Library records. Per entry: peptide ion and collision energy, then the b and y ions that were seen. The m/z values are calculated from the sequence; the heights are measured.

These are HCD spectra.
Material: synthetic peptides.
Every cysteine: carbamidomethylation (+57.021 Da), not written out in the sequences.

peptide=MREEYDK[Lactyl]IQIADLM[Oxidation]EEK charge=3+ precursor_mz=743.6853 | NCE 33
147.113=17 = y1
405.198=8 = y3
512.724=23 = b7++
546.234=17 = b4
552.233=18 = y4
665.317=14 = y5
780.344=25 = y6
824.324=66 = b6
851.382=55 = y7
964.466=32 = y8
1024.440=100 = b7
1092.524=16 = y9
1137.525=30 = b8
1265.583=21 = b9

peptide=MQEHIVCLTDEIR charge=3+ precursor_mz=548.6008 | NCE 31
175.119=42 = y1
260.106=25 = b2
263.608=5 = b4++
266.640=2 = y4++
288.203=42 = y2
317.164=3 = y5++
320.150=3 = b5++
369.684=3 = b6++
389.149=5 = b3
417.246=38 = y3
449.699=9 = b7++
506.241=2 = b8++
526.208=27 = b4
532.273=63 = y4
628.327=19 = y10++
633.320=100 = y5
639.292=35 = b5
692.848=3 = y11++
738.360=30 = b6
746.404=51 = y6
898.391=26 = b7
906.435=40 = y7
1005.503=16 = y8
1011.475=7 = b8
1118.587=7 = y9
1255.646=3 = y10

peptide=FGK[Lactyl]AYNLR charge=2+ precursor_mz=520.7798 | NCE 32
175.119=36 = y1
205.097=12 = b2
288.203=9 = y2
377.182=1 = b6++
402.246=12 = y3
405.213=36 = b3
418.735=10 = y6++
565.309=45 = y4
636.346=100 = y5
639.314=2 = b5
836.462=24 = y6
866.441=1 = b7
893.484=46 = y7

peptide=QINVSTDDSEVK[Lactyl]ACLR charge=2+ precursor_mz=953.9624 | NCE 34
175.119=75 = y1
242.150=80 = b2
288.203=31 = y2
356.193=100 = b3
455.261=26 = b4

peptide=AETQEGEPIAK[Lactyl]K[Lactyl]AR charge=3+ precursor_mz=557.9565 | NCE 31
175.119=56 = y1
201.087=21 = b2
223.640=1 = y3++
246.156=28 = y2
302.135=16 = b3
323.698=5 = y4++
359.216=12 = y5++
415.758=2 = y6++
446.272=20 = y3
464.285=32 = y7++
528.806=1 = y8++
613.799=1 = b11++
646.388=24 = y4
717.425=100 = y5
736.391=1 = y12++
745.300=11 = b7
749.375=9 = b13++
830.509=8 = y6
842.353=5 = b8
927.562=23 = y7
955.437=7 = b9
1026.474=1 = b10
1113.626=1 = y9
1242.669=5 = y10

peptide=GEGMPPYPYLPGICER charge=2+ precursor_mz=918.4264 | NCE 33
175.119=13 = y1
187.071=4 = b2
244.093=14 = b3
464.192=2 = y3
472.186=2 = b5
552.779=8 = y9++
634.311=3 = y10++
731.350=100 = y6
731.363=100 = y12++
844.435=6 = y7
1007.498=5 = y8
1104.551=50 = y9
1267.614=8 = y10
1364.667=19 = y11
1461.719=21 = y12

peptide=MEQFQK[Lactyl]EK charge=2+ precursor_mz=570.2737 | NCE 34
147.113=22 = y1
261.090=52 = b2
276.155=18 = y2
376.203=3 = y5++
389.149=26 = b3
476.271=74 = y3
536.217=4 = b4
604.330=40 = y4
751.398=100 = y5
879.457=67 = y6
1008.500=50 = y7

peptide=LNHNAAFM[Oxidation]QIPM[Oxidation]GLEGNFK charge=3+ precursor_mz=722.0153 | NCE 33
147.113=10 = y1
228.134=16 = b2
233.126=2 = y4++
294.181=6 = y2
365.193=5 = b3
384.693=4 = b7++
408.224=3 = y3
458.211=13 = b8++
465.246=17 = y4
479.236=7 = b4
504.745=41 = y9++
522.240=8 = b9++
550.273=16 = b5
578.782=2 = b10++
594.288=12 = y5
621.310=25 = b6
707.372=4 = y6
764.394=25 = y7
768.379=39 = b7
911.429=9 = y8
915.414=28 = b8
1008.482=100 = y9
1009.467=36 = b18++
1043.473=29 = b9
1121.566=3 = y10
1156.557=7 = b10

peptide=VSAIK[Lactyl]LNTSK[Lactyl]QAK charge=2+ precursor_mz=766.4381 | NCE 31
147.113=58 = y1
187.108=1 = b2
218.150=6 = y2
258.145=81 = b3
346.208=100 = y3
371.229=22 = b4
493.779=4 = b9++
546.325=73 = y4
571.345=11 = b5
593.838=3 = b10++
633.357=5 = y5
637.869=4 = y10++
657.867=1 = b11++
673.388=2 = y11++
693.385=1 = b12++
986.552=13 = b9
1186.668=6 = b10
1274.731=22 = y10
1314.726=1 = b11
1385.763=6 = b12

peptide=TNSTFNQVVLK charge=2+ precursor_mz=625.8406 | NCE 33
147.113=81 = y1
216.098=100 = b2
260.197=71 = y2
303.130=16 = b3
359.265=43 = y3
424.255=4 = y7++
458.334=28 = y4
586.392=14 = y5
700.435=50 = y6
847.504=74 = y7
948.551=41 = y8
991.484=5 = b9
1035.583=88 = y9

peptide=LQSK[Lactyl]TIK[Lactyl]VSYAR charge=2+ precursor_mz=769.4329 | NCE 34
175.119=9 = y1
242.150=30 = b2
246.156=5 = y2
329.182=6 = b3
409.219=6 = y3
454.764=1 = y7++
496.251=29 = y4
505.287=1 = y8++
529.298=1 = b4
595.320=25 = y5
605.346=1 = y9++
630.346=1 = b5
712.891=1 = y11++
743.430=2 = b6
795.436=43 = y6
908.520=32 = y7
1009.568=62 = y8
1209.684=20 = y9
1296.716=100 = y10
1424.774=2 = y11